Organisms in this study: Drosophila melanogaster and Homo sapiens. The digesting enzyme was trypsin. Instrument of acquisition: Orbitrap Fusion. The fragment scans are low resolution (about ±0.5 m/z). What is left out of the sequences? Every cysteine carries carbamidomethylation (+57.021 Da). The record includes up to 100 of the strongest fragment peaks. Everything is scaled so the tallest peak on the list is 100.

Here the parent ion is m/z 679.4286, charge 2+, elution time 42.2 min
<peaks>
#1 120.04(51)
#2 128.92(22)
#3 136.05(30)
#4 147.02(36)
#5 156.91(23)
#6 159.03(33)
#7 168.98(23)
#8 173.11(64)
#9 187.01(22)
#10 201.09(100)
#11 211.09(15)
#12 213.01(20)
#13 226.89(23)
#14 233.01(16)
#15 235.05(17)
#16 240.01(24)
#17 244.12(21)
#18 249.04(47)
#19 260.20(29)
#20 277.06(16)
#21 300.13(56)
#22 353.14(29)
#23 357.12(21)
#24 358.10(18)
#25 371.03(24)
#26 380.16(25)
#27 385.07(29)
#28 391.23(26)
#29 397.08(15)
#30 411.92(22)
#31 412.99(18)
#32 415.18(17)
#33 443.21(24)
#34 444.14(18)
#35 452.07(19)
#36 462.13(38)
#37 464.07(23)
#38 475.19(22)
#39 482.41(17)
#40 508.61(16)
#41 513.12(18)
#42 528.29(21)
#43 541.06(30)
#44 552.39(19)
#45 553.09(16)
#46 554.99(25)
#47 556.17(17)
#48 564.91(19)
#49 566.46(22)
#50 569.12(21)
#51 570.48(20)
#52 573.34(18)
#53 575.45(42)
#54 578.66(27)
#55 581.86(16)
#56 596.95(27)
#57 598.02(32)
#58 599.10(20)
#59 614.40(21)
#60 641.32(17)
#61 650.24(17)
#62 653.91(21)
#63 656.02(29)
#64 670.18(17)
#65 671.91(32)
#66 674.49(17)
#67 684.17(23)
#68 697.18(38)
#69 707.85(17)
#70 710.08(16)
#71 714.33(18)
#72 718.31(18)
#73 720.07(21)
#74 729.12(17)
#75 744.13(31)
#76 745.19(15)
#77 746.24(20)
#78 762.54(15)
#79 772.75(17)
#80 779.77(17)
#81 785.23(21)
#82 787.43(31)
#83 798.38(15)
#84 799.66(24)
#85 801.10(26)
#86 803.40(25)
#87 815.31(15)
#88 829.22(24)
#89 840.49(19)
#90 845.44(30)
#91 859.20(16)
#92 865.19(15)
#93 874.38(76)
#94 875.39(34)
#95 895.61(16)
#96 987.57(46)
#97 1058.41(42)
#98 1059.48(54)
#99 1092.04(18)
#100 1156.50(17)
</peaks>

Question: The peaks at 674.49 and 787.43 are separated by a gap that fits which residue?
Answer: The gap amounts to 112.94; the matching residue is leucine or isoleucine (L/I) at residue mass 113.08.

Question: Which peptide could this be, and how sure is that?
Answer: SLVALSLVLAMLK (confident)

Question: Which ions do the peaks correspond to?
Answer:
mz,ion
147.02,y1
260.20,y2
391.23,y3
462.13,y4
575.45,y5
674.49,y6
787.43,y7
874.38,y8
987.57,y9
1058.41,y10
201.09,b2
300.13,b3
371.03,b4
353.14,b4-18
173.11,a2
875.39,y8 13C

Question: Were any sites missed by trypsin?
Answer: Missed cleavages: none.